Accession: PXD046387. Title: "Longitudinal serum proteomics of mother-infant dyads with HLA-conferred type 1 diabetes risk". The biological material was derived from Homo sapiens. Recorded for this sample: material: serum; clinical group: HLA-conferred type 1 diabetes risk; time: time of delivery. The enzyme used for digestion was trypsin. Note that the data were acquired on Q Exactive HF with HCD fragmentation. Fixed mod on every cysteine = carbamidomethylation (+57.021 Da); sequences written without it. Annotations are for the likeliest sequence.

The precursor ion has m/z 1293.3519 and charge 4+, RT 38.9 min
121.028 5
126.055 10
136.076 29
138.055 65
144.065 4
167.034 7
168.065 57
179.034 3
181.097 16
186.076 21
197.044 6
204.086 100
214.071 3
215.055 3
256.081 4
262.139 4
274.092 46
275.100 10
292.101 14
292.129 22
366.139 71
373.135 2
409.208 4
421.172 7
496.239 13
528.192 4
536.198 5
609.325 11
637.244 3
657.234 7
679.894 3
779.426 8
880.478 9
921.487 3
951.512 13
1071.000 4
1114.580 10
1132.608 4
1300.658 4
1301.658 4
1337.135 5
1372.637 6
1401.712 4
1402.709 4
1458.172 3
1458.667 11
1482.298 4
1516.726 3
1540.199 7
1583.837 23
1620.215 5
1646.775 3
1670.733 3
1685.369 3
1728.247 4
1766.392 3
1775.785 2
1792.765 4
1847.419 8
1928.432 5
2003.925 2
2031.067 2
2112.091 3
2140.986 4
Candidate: unknown
Neutral mass: 5169.378 Da